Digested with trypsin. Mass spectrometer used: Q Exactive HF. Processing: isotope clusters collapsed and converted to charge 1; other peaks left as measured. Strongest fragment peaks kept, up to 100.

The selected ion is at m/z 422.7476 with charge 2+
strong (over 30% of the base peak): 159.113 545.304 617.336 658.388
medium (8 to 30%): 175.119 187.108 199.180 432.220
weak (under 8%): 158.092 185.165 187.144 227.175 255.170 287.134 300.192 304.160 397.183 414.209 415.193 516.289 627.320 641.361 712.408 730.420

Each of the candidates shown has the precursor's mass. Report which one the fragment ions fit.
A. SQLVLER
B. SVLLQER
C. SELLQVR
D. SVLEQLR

SVLLQER, listed as B. Match counts for b and y ions: 2 for A, 7 for B, 1 for C and 5 for D.

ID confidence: firm, 99%
Peaks accounted for:
658.388: y5
159.113: a2
545.304: y4
432.220: y3
187.108: b2
199.180: int. LL-CO
175.119: y1
227.175: int. LL
300.192: b3
415.193: y3-NH3
304.160: y2
641.361: y5-NH3
158.092: y1-NH3
287.134: y2-NH3
414.209: y3-H2O